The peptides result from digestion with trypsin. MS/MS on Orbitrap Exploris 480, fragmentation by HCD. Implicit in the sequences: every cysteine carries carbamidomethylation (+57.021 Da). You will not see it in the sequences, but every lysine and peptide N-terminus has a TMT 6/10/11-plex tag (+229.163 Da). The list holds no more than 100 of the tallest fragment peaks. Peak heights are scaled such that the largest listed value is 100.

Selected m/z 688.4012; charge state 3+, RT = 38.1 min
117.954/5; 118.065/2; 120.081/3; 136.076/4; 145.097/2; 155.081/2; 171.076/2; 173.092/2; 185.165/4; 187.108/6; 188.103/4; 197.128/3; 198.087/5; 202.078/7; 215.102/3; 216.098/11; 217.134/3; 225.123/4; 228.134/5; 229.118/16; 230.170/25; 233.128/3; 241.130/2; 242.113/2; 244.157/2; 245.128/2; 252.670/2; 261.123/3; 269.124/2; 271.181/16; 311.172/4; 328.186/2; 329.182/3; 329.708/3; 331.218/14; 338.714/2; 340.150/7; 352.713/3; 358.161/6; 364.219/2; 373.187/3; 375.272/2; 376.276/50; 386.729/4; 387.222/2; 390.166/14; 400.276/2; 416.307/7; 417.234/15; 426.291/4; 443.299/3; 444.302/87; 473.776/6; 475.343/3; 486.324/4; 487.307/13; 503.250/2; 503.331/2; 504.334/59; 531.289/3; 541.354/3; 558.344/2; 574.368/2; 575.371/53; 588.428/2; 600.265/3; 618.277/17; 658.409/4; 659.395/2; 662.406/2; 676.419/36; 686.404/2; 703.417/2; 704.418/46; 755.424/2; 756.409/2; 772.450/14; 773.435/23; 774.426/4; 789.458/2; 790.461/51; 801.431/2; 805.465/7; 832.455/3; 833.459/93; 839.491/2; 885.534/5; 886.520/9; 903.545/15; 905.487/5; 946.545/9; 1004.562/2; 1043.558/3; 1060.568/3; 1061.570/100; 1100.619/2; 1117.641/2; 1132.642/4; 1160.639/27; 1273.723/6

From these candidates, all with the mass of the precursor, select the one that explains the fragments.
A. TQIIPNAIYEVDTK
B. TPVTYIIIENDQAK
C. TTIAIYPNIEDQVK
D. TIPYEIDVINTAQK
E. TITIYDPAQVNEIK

Answer D: TIPYEIDVINTAQK. Matched b and y ions by option: 2 for A, 3 for B, 3 for C, 18 for D and 3 for E.

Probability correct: 90%
What each peak is: 376.28: y1, 504.33: y2, 252.67: y2++, 575.37: y3, 676.42: y4, 338.71: y4++, 790.46: y5, 903.55: y6, 1117.64: y8, 331.22: b1, 444.30: b2, 541.35: b3, 704.42: b4, 833.46: b5, 946.55: b6, 1061.57: b7, 1160.64: b8, 1273.72: b9, 486.32: y2-H2O, 487.31: y2-NH3, 244.16: y2-NH3++, 558.34: y3-NH3, 658.41: y4-H2O, 659.40: y4-NH3, 329.71: y4-H2O++, 772.45: y5-H2O, 773.44: y5-NH3, 386.73: y5-H2O++, 387.22: y5-NH3++, 885.53: y6-H2O, 886.52: y6-NH3, 1100.62: y8-NH3, 426.29: b2-H2O, 686.40: b4-H2O, 1043.56: b7-H2O, 416.31: a2, 805.47: a5, 1132.64: a8, 145.10: internal-TA-CO, 155.08: internal-TA-H2O, 173.09: internal-TA, 187.11: internal-DV-CO, 188.10: internal-NT-CO, 198.09: internal-NT-H2O, 215.10: internal-DV, 216.10: internal-NT, 228.13: internal-IN, 229.12: internal-ID, 233.13: internal-PY-CO, 261.12: internal-PY, 311.17: internal-INT-H2O, 328.19: internal-IDV, 329.18: internal-INT, 340.15: internal-EID-H2O, 358.16: internal-EID, 390.17: internal-PYE, 503.25: internal-IPYE, 618.28: internal-PYEID, 136.08: immonium Y, 230.17: cleaved tag